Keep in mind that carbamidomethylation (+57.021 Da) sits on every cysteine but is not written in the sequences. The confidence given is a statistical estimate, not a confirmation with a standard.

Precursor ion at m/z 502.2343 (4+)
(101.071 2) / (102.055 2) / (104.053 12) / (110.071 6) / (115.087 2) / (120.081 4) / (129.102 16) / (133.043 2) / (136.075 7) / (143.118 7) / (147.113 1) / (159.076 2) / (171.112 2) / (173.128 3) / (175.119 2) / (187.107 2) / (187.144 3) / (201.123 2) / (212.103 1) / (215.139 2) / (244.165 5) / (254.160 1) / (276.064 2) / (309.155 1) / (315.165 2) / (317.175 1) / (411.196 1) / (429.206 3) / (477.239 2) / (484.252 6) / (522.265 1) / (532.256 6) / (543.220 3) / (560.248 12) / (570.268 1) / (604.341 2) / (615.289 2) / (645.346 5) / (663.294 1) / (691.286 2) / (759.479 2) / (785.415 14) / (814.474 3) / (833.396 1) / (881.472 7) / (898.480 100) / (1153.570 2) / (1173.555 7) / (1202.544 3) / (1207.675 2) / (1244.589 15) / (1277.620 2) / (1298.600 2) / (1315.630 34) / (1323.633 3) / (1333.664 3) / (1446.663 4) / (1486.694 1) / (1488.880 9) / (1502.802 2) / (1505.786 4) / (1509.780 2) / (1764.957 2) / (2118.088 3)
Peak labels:
- y5+, 645.346
- y9+, 1173.555
- y10+ +A, 1244.589
- y11+ +A, 1315.630
- y12+ +M, 1446.663
- b3+ +DAK, 315.165
- b4+ +N, 429.206
- b5+ +M, 560.248
- b6+ +M, 691.286
- y7-NH3+, 881.472
- y11-NH3+, 1298.600
- b4-H2O+, 411.196
- b5-NH3+, 543.220
- a2+, 159.076
- a5+, 532.256
- a6+, 663.294
- int PRHGR, 604.341
- M immonium, 104.053
- H immonium, 110.071
- C(cam) immonium, 133.043
- Y immonium, 136.075
Ranking:
#1 DAKNMMAACDPRHGRYL [fairly high]
PTMs: only the fixed ones
Elemental formula: C82H132N28O25S3
Monoisotopic mass: 2004.9081 Da
Intensity explained: 36%
Cleavages seen: 7 of 16
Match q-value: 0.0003
Precursor neutral mass: 2004.908 Da

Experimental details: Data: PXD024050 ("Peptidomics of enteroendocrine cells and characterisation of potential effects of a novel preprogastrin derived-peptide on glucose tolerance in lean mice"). Organism(s): Mus musculus. Protease digestion: not performed. These spectra were measured on Q Exactive.